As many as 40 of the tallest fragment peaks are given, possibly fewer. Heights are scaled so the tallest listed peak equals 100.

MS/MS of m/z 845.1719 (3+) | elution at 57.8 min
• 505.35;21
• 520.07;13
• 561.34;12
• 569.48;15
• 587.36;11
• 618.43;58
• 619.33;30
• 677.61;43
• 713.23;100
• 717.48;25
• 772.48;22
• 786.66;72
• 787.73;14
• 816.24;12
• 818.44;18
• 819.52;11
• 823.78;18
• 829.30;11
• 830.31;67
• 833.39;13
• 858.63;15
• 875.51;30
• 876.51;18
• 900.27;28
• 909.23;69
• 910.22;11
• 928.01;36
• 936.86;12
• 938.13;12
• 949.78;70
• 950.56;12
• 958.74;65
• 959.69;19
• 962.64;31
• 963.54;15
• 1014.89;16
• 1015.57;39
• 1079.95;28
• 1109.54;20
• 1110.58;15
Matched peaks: 713.23 [b10^2], 786.66 [b11^2], 949.78 [b15-H2O^2], 909.23 [b14^2], 830.31 [b12^2], 958.74 [b15^2], 618.43 [y3], 677.61 [b9^2], 1015.57 [b16^2], 962.64 [y7], 619.33 [y3 13C], 875.51 [y6], 900.27 [b14-H2O^2], 1079.95 [b17^2], 717.48 [y4], 505.35 [y2], 1109.54 [y8], 876.51 [y6 13C], 818.44 [y5], 858.63 [b13^2], 1110.58 [y8 13C], 963.54 [y7 13C], 569.48 [b7^2], 520.07 [b6^2], 587.36 [b1], 819.52 [y5 13C]
Best candidate: [TMT6plex]-K[TMT6plex]PLPSGVSEAFSGTVIEK[TMT6plex] (near certain, 99%)
Chemical formula: C107[13C]12H196N23[15N]3O33
Mass error: +6.6 ppm
Matched intensity: 81%
Cleavages seen: 12 of 17
Protein match: Unconventional prefoldin RPB5 interactor (Uri1, Q3TLD5)
Residues whose order the peaks leave open: P2-G6, S8-E9

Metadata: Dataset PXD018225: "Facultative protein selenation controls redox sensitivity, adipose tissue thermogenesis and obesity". Sample origin: Mus musculus. Protease: trypsin. These are CID spectra acquired on LTQ Orbitrap Velos. MS2 resolution: low (0.5 m/z tolerance).